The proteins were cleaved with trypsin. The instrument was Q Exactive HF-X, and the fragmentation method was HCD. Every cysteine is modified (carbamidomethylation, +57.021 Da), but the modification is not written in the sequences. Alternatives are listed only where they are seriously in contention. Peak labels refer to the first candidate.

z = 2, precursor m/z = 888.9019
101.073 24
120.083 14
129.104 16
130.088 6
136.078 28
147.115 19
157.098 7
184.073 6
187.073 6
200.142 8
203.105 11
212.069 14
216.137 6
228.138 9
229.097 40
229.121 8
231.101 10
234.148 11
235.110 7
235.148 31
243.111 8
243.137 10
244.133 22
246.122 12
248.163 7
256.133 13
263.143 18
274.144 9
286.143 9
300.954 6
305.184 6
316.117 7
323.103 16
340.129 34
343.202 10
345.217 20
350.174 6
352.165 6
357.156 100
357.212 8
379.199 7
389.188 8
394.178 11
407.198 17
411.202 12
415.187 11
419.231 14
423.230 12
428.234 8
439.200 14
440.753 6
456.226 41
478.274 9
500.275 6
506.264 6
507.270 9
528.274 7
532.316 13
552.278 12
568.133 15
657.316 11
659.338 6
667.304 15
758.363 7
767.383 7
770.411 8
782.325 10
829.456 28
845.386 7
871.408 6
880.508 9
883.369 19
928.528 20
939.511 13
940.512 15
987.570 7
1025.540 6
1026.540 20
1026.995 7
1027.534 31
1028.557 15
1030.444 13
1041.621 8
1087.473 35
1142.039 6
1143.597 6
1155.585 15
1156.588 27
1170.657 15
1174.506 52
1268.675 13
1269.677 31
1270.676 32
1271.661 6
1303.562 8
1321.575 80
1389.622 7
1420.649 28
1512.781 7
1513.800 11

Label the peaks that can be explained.
Imm-Q = 101.07, Imm-F = 120.08, y1-H2O+ = 129.10, y1-NH3+ = 130.09, y1+ = 147.12, b2-NH3+ = 212.07, b2+ = 229.10, b3-NH3+ = 340.13, b3+ = 357.16, y3+ = 423.23, a4+ = 428.23, b4-NH3+ = 439.20, b4+ = 456.23, y4+ = 552.28, y5+ = 667.30, y6+ = 782.33, y8+ = 1030.44, y9+ = 1087.47, y10+ = 1174.51, y11-H2O+ = 1303.56, y11+ = 1321.58, y12+ = 1420.65

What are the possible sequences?
NNQVFSGFTDDEFEK
Confidence: 99%

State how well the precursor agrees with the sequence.
The m/z calculates to 888.8892, so the error is +14.3 ppm.

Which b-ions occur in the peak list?
b2, b3 and b4.

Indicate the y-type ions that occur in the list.
y1, y3, y4, y5, y6, y8, y9, y10, y11 and y12.

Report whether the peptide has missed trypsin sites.
Count: 0.